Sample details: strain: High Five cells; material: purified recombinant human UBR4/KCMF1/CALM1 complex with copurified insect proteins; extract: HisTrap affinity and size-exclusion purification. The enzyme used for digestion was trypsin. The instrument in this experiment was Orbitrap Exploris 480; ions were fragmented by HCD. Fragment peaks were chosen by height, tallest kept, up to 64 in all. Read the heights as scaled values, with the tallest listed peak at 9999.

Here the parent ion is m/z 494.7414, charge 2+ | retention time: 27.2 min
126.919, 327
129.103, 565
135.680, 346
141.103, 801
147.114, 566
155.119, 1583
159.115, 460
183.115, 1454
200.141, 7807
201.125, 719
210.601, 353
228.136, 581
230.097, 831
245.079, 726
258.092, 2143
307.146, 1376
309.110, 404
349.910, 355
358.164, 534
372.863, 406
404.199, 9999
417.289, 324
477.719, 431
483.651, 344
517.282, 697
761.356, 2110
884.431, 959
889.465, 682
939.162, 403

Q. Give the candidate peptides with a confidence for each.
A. {"NIDEIPC[+57.0215]K": "99%"}

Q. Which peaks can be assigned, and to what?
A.
y3 404.199
a2 200.141
int. PC[+57.0215] 258.092
y6 761.356
y2 307.146
int. PC[+57.0215]-CO 230.097
int. DE 245.079
y4 517.282
b2 228.136
y1 147.114
y1-H2O 129.103
int. IDE 358.164

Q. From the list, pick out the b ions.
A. b2.

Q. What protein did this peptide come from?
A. NFX1-type zinc finger-containing protein 1-like (LOC113498514, A0A7E5W1E6), residues 1407 to 1414.

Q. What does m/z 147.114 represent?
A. What appears at m/z 147.114 is y1, namely the last residue (K), charge 1+.

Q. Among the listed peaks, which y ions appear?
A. y1, y2, y3, y4 and y6.